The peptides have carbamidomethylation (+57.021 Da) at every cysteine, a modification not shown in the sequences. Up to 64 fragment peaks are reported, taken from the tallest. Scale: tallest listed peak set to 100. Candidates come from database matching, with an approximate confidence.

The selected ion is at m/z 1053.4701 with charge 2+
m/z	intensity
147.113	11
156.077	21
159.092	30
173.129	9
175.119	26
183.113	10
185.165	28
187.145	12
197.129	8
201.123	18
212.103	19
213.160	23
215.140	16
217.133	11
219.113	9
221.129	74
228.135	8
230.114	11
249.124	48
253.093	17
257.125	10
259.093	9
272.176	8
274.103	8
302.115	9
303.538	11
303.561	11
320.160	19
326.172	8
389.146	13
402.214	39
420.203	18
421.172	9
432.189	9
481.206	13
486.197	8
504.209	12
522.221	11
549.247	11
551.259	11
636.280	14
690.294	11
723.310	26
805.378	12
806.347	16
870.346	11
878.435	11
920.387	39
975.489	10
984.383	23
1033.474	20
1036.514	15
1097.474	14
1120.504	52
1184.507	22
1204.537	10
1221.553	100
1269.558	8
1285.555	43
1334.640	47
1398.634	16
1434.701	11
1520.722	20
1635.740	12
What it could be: {"TFASDWLTSLNM(+15.99)SSENMR": 0.99}
Modifications: oxidation on M12; Molecular formula: C88H136N24O32S2; Theoretical neutral mass: 2104.9194 Da; Mass error: +3.0 ppm; Intensity explained: 63%; Bond coverage: 14 of 17; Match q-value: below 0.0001; Protein: Glycine--tRNA ligase (glyQS, P67034); Location: 244-261; Protein's organism: Staphylococcus aureus; Measured neutral mass: 2104.926 Da
Peak labels: 1221.55: y11-CH4SO; 221.13: a2; 1120.50: y10-CH4SO; 249.12: b2; 1334.64: y12-CH4SO; 1285.56: y11; 920.39: y8-CH4SO; 159.09: imm W; 175.12: y1; 723.31: y6; 984.38: y8; 1184.51: y10; 1033.47: y9-CH4SO; 1520.72: y13-CH4SO; 320.16: b3; 420.20: y3; 1398.63: y12; 806.35: y7-CH4SO; 1097.47: y9; 636.28: y5; 389.15: internal SDW; 504.21: b5-H2O; 1635.74: y14-CH4SO; 549.25: y4; 522.22: b5; 690.29: b6-H2O; 870.35: y7; 421.17: internal FASD; 274.10: internal ASD

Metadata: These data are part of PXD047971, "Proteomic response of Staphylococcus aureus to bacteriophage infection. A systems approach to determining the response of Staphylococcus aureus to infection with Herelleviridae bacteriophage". Material from Staphylococcus aureus was analysed. Recorded for this sample: strain: SA191REV (sequence type 239); material: cells; medium: LB. The proteins were cleaved with trypsin. Measured on Q Exactive HF.